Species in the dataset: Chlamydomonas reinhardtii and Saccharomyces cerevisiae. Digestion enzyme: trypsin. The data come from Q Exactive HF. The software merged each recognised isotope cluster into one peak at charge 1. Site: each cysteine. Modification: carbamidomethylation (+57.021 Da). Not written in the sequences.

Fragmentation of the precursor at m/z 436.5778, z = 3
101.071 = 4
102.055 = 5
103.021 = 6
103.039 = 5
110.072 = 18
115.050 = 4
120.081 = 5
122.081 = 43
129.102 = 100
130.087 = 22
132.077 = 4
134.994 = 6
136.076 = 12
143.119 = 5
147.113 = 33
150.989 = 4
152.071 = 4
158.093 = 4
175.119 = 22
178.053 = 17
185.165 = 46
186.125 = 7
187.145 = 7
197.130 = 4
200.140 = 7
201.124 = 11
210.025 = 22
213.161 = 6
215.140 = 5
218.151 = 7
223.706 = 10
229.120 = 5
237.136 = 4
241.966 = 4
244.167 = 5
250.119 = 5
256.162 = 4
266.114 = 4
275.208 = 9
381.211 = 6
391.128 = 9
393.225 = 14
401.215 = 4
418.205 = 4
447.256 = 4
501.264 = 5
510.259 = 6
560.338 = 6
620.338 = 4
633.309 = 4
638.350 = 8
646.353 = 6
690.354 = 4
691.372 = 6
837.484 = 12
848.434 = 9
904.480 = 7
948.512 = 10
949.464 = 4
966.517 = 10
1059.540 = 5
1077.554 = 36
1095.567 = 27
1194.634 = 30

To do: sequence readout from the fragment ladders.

The precursor at m/z 436.5778 with charge 3+ has a neutral mass of 1306.712 Da.

The y-ion series, read from the C-terminus, with a start of 19.018 (water plus a proton):
y1 147.113: +128.095 = K
y2 218.151: +71.038 = A
y3 381.211: +163.060 = Y
y4 510.259: +129.048 = E
y5 638.350: +128.091 = K
y7 837.484: +199.134 = a mass that would fit A + K
y8 966.517: +129.033 = E
y9 1095.567: +129.050 = E
y10 1194.634: +99.067 = V
From the last y ion up to MH+: 113.08 = L/I

Putting the steps together: LVEE[199.134]KEYAK. This is not a full sequence. Each L may be isoleucine.

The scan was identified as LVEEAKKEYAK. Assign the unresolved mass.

199.134: AK, 199.132 by calculation
Calculated mass 1306.713 Da; observed 1306.712 Da.

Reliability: very strong
Annotation: 102.055 is immonium E | 129.102 is y1-H2O | 130.087 is y1-NH3 | 136.076 is immonium Y | 147.113 is y1 | 185.165 is a2 | 200.140 is y2-H2O | 201.124 is y2-NH3 | 213.161 is b2 | 218.151 is y2 | 381.211 is y3 | 510.259 is y4 | 620.338 is y5-H2O | 638.350 is y5 | 837.484 is y7 | 948.512 is y8-H2O | 966.517 is y8 | 1077.554 is y9-H2O | 1095.567 is y9 | 1194.634 is y10